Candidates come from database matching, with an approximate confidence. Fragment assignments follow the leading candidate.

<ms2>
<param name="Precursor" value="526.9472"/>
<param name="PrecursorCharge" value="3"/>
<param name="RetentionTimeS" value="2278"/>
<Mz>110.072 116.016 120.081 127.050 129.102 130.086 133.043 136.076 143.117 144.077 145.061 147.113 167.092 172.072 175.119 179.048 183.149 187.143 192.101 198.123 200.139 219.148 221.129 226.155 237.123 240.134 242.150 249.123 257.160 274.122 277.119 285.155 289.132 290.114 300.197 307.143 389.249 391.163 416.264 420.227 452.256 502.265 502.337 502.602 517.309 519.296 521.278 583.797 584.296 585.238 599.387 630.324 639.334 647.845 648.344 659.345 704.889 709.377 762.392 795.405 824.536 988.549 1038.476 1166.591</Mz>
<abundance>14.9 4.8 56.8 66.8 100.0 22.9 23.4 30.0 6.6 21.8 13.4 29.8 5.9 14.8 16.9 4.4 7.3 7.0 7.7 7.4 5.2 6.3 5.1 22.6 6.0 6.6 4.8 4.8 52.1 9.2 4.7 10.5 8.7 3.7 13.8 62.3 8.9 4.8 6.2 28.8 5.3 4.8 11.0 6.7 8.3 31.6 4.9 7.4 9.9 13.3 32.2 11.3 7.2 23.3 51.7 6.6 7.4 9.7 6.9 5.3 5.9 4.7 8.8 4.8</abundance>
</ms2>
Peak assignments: immonium F = 120.081; y1-H2O = 129.102; y1-NH3 = 130.086; immonium C(cam) = 133.043; a1 = 144.077; y1 = 147.113; b1 = 172.072; b3-H2O²⁺ = 198.123; int FE-CO = 249.123; a2 = 257.160; int LC[Carbamidomethyl] = 274.122; int FE = 277.119; b2 = 285.155; y2-H2O = 289.132; y2-NH3 = 290.114; y2 = 307.143; int ENF = 391.163; y3 = 420.227; y4-NH3 = 502.265; y4 = 519.296; precursor-NH3³⁺ = 521.278; y9²⁺ = 583.797; y9²⁺ M+1 = 584.296; y5-H2O = 630.324; y10-NH3²⁺ = 639.334; y10²⁺ = 647.845; y5 = 648.344; y6 = 795.405; y9 = 1166.591
Rank 1: [Carbamidomethyl]-NLKKENFEVLC[Carbamidomethyl]K
Confidence: 0.85
Also possible: none close
Modified residues: carbamidomethylation on the N-terminus and carbamidomethylation on C11; Calculated mass: 1577.8236 Da; Error: -2.4 ppm; Bonds covered: 9 of 11; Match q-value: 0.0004; Organism: Bos taurus; Measured neutral mass: 1577.820 Da

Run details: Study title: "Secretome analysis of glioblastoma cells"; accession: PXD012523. Sampled organism(s): Homo sapiens. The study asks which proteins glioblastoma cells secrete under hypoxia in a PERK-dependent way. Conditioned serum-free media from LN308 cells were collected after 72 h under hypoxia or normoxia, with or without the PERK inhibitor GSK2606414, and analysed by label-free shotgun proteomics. Sample details: strain: LN308 glioblastoma cell line; material: conditioned medium (secretome); medium: serum-free DMEM; extract: ethanol-precipitated proteins, tryptic digest. Proteolysis: trypsin. Mass spectrometer: Q Exactive. Fragmentation method: HCD.